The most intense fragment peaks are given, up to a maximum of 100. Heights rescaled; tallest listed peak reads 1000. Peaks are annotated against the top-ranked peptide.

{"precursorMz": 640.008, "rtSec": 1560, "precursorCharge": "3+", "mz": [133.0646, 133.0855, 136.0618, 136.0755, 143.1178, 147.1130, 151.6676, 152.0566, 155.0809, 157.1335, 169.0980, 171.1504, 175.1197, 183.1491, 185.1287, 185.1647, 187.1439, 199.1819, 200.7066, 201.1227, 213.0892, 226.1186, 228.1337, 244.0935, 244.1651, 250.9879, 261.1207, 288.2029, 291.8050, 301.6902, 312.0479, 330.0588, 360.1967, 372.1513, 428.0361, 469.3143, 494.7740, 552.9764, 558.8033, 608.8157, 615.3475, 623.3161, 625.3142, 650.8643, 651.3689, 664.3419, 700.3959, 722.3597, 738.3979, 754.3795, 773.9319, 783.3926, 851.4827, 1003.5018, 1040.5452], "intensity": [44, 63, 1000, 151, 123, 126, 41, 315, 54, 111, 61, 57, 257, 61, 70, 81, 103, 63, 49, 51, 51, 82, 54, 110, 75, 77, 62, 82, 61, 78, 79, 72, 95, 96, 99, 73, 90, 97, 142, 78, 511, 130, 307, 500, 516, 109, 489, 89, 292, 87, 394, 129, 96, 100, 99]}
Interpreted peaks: 175.12 = y1 | 360.20 = y3 | 625.31 = y5 | 738.40 = y6 | 851.48 = y7 | 494.77 = y8²⁺ | 558.80 = y10²⁺ | 615.35 = y11²⁺ | 650.86 = y12²⁺ | 700.40 = y13²⁺ | 773.93 = y14²⁺ | 244.09 = b3 | 372.15 = b4 | 157.13 = int. AL-CO | 185.13 = int. AL | 651.37 = y12²⁺ isotope
Putative peptide: GGEQFVALGAHLLHQGQR
Confidence: 99%
Mods: none
Chemical formula: C84H132N28O24
Bond coverage: 12 of 17
Protein's organism: Caulobacter vibrioides
Measured neutral mass: 1917.002 Da

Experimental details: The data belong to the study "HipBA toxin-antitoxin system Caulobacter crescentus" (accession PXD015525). Taxon: Caulobacter vibrioides NA1000. Sample details: strain: NA1000; material: cells; genotype: wild type; time: exponential phase; medium: PYE; extract: SCX fraction, IMAC phosphopeptide enrichment. Peptides were generated by digestion with trypsin. Setup: Q Exactive, HCD.